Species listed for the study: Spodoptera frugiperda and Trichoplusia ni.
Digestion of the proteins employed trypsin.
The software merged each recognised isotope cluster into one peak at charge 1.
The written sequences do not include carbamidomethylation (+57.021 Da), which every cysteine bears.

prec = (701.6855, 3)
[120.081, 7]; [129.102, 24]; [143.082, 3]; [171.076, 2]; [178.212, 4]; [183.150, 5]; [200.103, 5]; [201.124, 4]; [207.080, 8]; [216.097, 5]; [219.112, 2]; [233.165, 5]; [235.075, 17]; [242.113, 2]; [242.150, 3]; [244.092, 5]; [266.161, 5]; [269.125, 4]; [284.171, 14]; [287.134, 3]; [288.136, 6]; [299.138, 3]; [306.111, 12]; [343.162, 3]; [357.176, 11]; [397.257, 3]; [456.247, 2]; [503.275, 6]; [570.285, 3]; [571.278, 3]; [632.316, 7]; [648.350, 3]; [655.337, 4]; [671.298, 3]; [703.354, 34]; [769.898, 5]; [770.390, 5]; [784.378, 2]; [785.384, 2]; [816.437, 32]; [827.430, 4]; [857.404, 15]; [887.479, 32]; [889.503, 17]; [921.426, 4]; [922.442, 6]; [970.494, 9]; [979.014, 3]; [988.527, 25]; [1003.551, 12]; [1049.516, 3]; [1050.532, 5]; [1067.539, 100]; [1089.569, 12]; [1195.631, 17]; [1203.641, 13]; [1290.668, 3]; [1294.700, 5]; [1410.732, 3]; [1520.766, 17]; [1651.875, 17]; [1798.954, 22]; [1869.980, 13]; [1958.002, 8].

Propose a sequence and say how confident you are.
M[Oxidation]SAFLQDVKPLSDEELHK (0.99)

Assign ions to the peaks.
120.081 = immonium F | 129.102 = y1-H2O | 171.076 = b2-CH4SO | 207.080 = a2 | 235.075 = b2 | 242.113 = b3-CH4SO | 266.161 = y2-H2O | 284.171 = y2 | 306.111 = b3 | 343.162 = int. QDV | 357.176 = int. LQD | 397.257 = y3 | 456.247 = int. LQDV | 655.337 = y5 | 857.404 = y7 | 970.494 = y8 | 1049.516 = y9-H2O | 1067.539 = y9 | 1195.631 = y10 | 1294.700 = y11 | 1520.766 = y13-NH3

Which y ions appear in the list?
y2, y3, y5, y7, y8, y9, y10 and y11.

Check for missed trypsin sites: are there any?
Missed cleavages: none.

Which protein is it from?
Serrate RNA effector molecule homolog (LOC113496972, A0A7E5VVN6, Trichoplusia ni), residues 695 to 712.